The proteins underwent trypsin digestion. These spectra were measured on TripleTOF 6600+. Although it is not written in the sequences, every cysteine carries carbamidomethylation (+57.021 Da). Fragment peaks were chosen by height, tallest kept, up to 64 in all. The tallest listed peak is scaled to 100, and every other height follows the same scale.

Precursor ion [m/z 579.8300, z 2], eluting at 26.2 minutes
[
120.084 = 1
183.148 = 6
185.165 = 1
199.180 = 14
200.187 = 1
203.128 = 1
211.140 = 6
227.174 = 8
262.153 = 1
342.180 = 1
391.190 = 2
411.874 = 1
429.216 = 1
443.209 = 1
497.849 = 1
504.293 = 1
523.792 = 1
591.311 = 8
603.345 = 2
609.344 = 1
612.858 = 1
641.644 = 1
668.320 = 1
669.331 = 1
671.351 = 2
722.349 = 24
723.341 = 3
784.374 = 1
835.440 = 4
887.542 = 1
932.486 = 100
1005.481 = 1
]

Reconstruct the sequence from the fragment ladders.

Converting the precursor at m/z 579.8300 (2+) to neutral mass gives 1157.645 Da.

The y-ion series, read from the C-terminus, with a start of 19.018 (water plus a proton):
y2 262.153: +243.135 = possibly D + K, or R + S (order not shown)
y3 391.190: +129.037 = E
y5 591.311: +200.121 = possibly L/I + S, or T + V (order not shown)
y6 722.349: +131.038 = M
y7 835.440: +113.091 = L/I
y8 932.486: +97.046 = P
Remainder from the last y ion to MH+: 226.17 = a gap consistent with L/I + L/I

So far the sequence reads [226.17]PLM[200.121]E[243.135], with masses in place of the unread parts. Mass does not tell L from I, so L stands for either.

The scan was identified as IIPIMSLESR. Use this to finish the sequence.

The gap of 226.17 is II, calculated 226.168.
The gap of 200.121 is SL, calculated 200.116.
The gap of 243.135 is SR, calculated 243.133.
The whole peptide comes to 1157.648 Da, against 1157.645 measured.

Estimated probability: 99%
Assigned peaks: 262.15 -> y2, 391.19 -> y3, 591.31 -> y5, 722.35 -> y6, 835.44 -> y7, 932.49 -> y8, 227.17 -> b2, 199.18 -> a2, 429.22 -> int PIMS